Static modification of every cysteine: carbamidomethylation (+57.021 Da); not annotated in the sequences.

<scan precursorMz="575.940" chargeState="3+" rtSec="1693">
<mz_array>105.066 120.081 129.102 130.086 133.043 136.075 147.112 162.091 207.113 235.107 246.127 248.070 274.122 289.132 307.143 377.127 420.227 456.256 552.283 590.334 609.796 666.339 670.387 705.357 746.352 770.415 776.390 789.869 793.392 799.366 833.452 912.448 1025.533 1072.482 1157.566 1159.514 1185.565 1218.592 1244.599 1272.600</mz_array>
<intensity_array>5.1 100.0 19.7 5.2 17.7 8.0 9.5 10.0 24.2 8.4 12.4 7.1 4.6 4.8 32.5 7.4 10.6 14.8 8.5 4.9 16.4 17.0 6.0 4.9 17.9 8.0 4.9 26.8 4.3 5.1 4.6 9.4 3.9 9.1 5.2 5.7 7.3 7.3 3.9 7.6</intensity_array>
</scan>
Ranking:
* FSCIDQNRDGIICK - 99%
Modified residues: only the fixed ones | Molecular formula: C71H116N22O24S2 | Calculated monoisotopic mass: 1724.7974 Da | Intensity explained: 75% | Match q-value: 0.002 | Protein: Myosin regulatory light chain 2, atrial isoform (MYL7, Q01449) | Location: 41-54 | Order taken from the database: Q6-R8, G10-I11
Peak annotations:
- y1, 147.11
- y2, 307.14
- y3, 420.23
- y5, 590.33
- y6, 705.36
- y9++, 552.28
- y10, 1218.59
- y10++, 609.80
- y11++, 666.34
- y12++, 746.35
- y13++, 789.87
- b2, 235.11
- y1-H2O, 129.10
- y1-NH3, 130.09
- y2-H2O, 289.13
- b3-H2O, 377.13
- a2, 207.11
- internal-CI-CO, 246.13
- internal-SC, 248.07
- internal-CI, 274.12
- imm F, 120.08
- imm C(cam), 133.04

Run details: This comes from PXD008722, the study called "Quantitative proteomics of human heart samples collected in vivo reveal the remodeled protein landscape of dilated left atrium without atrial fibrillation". The sample is from Homo sapiens. Sample conditions: material: right atrium biopsy; clinical group: mitral valve regurgitation; fraction: 11. The protein sample was treated with trypsin for digestion. Spectra from Q Exactive, fragmentation method HCD.